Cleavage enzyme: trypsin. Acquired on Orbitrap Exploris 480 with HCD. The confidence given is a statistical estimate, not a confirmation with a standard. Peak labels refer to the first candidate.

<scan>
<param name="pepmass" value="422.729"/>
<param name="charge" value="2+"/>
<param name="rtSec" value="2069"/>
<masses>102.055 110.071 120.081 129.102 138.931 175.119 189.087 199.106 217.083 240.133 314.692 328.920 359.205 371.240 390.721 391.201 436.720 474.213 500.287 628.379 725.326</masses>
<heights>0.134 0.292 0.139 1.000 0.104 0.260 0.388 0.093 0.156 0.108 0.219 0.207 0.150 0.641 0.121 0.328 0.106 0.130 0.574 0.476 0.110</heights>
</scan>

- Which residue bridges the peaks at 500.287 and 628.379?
  A difference of 128.092 is observed; it matches lysine (K), residue mass 128.095.

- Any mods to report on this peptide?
  No.

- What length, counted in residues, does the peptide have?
  Number of residues: 7.

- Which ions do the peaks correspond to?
  371.240 = y3, 500.287 = y4, 628.379 = y5, 189.087 = a2, 175.119 = y1, 314.692 = y5^2+, 217.083 = b2, 102.055 = Imm-E, 474.213 = b4

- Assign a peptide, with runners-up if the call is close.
  TDKEPVR
Match probability: 0.98

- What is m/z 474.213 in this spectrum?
  Identity of m/z 474.213: b4 - the first 4 residues (TDKE), charge 1+.

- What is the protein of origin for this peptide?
  Uncharacterized protein (KQP68_11930, A0ABD7UAD5, Bacteroides thetaiotaomicron), residues 636 to 642.

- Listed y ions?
  y1, y3, y4 and y5.